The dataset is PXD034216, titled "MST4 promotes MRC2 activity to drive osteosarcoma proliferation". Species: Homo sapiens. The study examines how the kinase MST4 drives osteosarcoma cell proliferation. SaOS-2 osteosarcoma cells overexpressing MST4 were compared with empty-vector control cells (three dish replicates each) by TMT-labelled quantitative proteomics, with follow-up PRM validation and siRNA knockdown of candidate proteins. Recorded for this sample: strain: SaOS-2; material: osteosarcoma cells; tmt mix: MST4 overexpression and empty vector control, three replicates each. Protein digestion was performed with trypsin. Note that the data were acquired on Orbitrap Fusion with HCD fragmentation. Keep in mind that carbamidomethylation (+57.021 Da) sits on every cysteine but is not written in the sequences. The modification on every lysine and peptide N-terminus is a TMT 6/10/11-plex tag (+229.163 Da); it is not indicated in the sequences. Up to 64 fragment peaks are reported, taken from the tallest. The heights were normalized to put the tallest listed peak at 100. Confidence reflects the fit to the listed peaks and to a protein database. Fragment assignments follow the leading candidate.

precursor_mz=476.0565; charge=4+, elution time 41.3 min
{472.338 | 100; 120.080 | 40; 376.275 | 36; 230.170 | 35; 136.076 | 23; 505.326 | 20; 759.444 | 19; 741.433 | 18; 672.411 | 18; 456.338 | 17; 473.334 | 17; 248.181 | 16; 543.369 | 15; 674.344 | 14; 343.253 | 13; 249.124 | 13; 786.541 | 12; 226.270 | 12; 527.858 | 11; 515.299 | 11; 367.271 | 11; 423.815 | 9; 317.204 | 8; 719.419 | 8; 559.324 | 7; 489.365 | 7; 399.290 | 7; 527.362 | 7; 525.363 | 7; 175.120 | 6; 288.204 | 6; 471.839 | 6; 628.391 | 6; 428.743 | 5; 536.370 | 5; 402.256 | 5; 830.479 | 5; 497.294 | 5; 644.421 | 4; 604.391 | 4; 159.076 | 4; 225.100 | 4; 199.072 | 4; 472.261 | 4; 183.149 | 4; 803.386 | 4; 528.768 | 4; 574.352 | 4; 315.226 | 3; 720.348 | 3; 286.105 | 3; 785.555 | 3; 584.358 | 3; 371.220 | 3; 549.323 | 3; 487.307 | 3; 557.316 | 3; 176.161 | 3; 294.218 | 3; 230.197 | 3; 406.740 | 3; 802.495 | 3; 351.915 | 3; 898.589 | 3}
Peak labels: 376.28 y_1 +K | 367.27 y_2 2+ +K | 423.82 y_3 2+ +L | 472.34 y_4 2+ +P | 315.23 y_4 3+ | 536.37 y_5 2+ +Q | 343.25 b_1 +L | 456.34 b_2 +L | 543.37 b_3 +S | 672.41 b_4 +E | 759.44 b_5 +S | 830.48 b_6 +A | 527.86 y_5-NH3 2+ | 525.36 b_3-H2O | 741.43 b_5-H2O | 644.42 a_4 | 159.08 int SA | 230.17 cleaved tag
Call: LLSESAQPLKK
Posterior probability: 99%
Modifications: only the fixed ones | Chemical formula: C78[13C]12H156N17[15N]3O23 | Precursor mass error: +0.2 ppm | Explained intensity: 50% | Backbone bonds with an ion: 10 of 10 | Protein: Thioredoxin-related transmembrane protein 1 (TMX1, Q9H3N1) | Species: Homo sapiens | Precursor neutral mass: 1900.197 Da